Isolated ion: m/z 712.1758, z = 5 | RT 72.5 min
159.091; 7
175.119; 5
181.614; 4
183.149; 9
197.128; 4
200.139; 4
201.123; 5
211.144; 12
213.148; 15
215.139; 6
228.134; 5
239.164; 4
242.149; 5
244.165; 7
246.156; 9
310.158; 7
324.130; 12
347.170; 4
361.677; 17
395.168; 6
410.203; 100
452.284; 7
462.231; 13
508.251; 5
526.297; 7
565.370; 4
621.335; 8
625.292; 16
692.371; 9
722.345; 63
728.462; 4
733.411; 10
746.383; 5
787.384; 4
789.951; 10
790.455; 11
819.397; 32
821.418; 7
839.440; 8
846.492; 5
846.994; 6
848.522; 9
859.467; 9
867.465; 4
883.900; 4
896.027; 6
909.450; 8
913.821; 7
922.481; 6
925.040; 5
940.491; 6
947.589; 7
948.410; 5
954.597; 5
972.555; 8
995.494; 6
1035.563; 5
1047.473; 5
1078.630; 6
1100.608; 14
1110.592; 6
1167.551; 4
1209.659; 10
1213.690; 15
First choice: (+57.02)-EHALLAFTLGVKQLIVGVNKMDSSEPPYSEAR [low]; EH(+57.02)ALLAFTLGVKQLIVGVNKMDSSEPPYSEAR [very low]
The doubt is over which residue is modified.
Peak labels, assuming the first: 175.119 y1 | 197.128 internal TL-H2O | 215.139 internal TL | 242.149 internal QL | 246.156 y2 | 324.130 b2 | 361.677 y6 2+ | 395.168 b3 | 410.203 y7 2+ | 462.231 y4 | 508.251 b4 | 621.335 b5 | 625.292 y5 | 692.371 b6 | 722.345 y6 | 733.411 b13 2+ | 789.951 b14 2+ | 790.455 b14 2+ isotope | 819.397 y7 | 839.440 b7 | 846.492 b15 2+ | 846.994 b15 2+ isotope | 883.900 y16 2+ | 896.027 b16 2+ | 922.481 b8-H2O | 940.491 b8 | 1035.563 b9-H2O | 1110.592 b10 | 1209.659 b11

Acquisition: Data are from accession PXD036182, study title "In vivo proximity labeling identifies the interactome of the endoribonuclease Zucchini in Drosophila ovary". Species sampled: Drosophila melanogaster. Recorded for this sample: material: ovary; genotype: transgenic Zucchini-TurboID; treatment: bait: Zucchini-TurboID; extract: streptavidin-enriched biotinylated peptides. Protease: trypsin. Spectra from Orbitrap Eclipse, fragmentation method HCD.